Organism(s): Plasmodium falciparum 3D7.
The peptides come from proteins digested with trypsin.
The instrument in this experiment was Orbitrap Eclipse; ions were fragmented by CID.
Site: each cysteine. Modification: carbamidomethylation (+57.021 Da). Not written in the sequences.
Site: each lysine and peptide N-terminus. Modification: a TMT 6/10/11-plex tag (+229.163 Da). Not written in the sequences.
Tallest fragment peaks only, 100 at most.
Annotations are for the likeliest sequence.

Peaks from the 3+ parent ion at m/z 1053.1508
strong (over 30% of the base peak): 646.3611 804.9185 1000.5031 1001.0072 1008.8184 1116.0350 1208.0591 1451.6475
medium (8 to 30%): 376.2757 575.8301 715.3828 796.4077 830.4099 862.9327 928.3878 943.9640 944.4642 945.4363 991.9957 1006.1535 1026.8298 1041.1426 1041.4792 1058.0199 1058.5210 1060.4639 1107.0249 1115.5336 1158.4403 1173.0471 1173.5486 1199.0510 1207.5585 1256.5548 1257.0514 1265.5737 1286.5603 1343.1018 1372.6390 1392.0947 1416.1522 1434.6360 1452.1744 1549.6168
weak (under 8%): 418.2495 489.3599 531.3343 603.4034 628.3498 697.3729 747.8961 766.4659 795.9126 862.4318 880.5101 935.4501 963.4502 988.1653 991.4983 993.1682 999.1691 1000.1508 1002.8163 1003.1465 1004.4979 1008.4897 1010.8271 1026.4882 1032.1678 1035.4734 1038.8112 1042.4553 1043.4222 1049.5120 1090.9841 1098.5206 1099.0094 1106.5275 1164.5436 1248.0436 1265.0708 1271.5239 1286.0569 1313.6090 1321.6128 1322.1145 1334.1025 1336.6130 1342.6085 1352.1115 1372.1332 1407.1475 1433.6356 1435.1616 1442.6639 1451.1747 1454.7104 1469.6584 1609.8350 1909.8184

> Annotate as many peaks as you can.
{"376.28": "y1 +K", "489.36": "y2 +I", "603.40": "y3 +N", "766.47": "y4 +Y", "880.51": "y5 +N", "575.83": "y7(2+) +NR", "697.37": "y9(2+) +NE", "747.90": "y10(2+) +T", "804.92": "y11(2+) +N", "862.43": "y12(2+) +D", "943.96": "y13(2+) +Y", "1000.50": "y14(2+) +I", "1058.02": "y15(2+) +D", "1115.53": "y16(2+) +D", "1173.05": "y17(2+) +D", "1256.55": "y18(2+) +S(+79.97)", "418.25": "b2 +ST", "531.33": "b3 +L", "646.36": "b4 +D", "928.39": "b6 +S(+79.97)D", "1043.42": "b7 +D", "1158.44": "b8 +D", "1271.52": "b9 +I", "1549.62": "b11 +YD", "795.91": "y11-18(2+)", "796.41": "y11-17(2+)", "935.45": "y13-17(2+)", "991.50": "y14-18(2+)", "992.00": "y14-17(2+)", "1049.51": "y15-17(2+)", "1106.53": "y16-18(2+)", "1107.02": "y16-17(2+)", "1164.54": "y17-17(2+)", "1207.56": "y18-98(2+)", "1265.07": "y19-98(2+)", "1321.61": "y20-98(2+)", "1372.13": "y21-98(2+)", "628.35": "b4-18", "715.38": "b5-98", "830.41": "b6-98", "945.44": "b7-98", "1060.46": "b8-98", "1173.55": "b9-98", "1336.61": "b10-98", "1451.65": "b11-98", "1909.82": "b15-98", "1286.06": "b20-98(2+)", "1342.61": "b21-98(2+)", "862.93": "y12(2+) 13C", "944.46": "y13(2+) 13C", "1001.01": "y14(2+) 13C", "1058.52": "y15(2+) 13C", "1116.04": "y16(2+) 13C", "1208.06": "y18-98(2+) 13C", "1257.05": "y18(2+) 13C", "1265.57": "y19-98(2+) 13C", "1286.56": "b20-98(2+) 13C", "1322.11": "y20-98(2+) 13C", "1343.10": "b21-98(2+) 13C", "1372.64": "y21-98(2+) 13C"}

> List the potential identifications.
STLDS(+79.97)DDDIYDNTNENRNYNIK
Chance of being right: 99%
Lower-ranked matches: none

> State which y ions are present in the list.
y1, y2, y3, y4, y5, y7, y9, y10, y11, y12, y13, y14, y15, y16, y17 and y18.